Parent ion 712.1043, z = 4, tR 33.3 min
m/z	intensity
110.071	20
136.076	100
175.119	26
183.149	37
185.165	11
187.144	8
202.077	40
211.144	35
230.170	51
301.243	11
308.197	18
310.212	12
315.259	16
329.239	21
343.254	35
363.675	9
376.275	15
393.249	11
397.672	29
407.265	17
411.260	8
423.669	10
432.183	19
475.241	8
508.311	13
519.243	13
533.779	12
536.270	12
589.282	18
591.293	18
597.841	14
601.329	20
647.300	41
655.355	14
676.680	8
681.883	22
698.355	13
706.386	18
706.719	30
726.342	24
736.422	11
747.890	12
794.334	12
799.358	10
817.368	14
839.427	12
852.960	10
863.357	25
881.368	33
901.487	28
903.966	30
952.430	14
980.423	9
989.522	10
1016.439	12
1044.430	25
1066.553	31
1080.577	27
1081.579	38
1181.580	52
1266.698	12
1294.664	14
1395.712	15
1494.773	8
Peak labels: 175.119 y1 +R; 475.241 y3 +HY; 589.282 y4 +N; 726.342 y5 +H; 363.675 y5(2+); 839.427 y6 +L; 1066.553 y9 +GGI; 533.779 y9(2+); 1181.580 y10 +N[+0.9840]; 591.293 y10(2+); 1294.664 y11 +I; 1395.712 y12 +T; 698.355 y12(2+); 1494.773 y13 +V; 747.890 y13(2+); 852.960 y15(2+) +PI; 901.487 y16(2+) +P; 601.329 y16(3+); 519.243 b2 +[+229.1629]-EC[+57.0215]; 647.300 b3 +Q; 794.334 b4 +M[+15.9949]; 881.368 b5 +S; 1044.430 b6 +Y; 817.368 b5-64; 863.357 b5-18; 1016.439 a6; 183.149 internal-PI-28; 211.144 internal-PI; 308.197 internal-PPI; 310.212 internal-PIV; 407.265 internal-PPIV; 411.260 internal-PIVT; 508.311 internal-PPIVT; 110.071 imm H; 136.076 imm Y; 230.170 intact tag
Match: [+229.1629]-EC[+57.0215]QM[+15.9949]SYPPIVTIN[+0.9840]GGILHNHYR
Reliability: 99%
Modified residues: a TMT 6/10/11-plex tag on the N-terminus, carbamidomethylation on C2, oxidation on M4 and deamidation on N13; Calculated mass: 2844.3890 Da; Error: -0.3 ppm; Matched intensity: 62%; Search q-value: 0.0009; Order taken from the database: E1-C2, P8-I9, G14-I16, H20-Y21

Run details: The material is from Chryseobacterium sp. P567. The sample: strain: WX1; material: cells; time: 24 h; medium: doxycycline degradation medium. Proteins were proteolysed with trypsin. Acquired on Orbitrap Exploris 480 with HCD.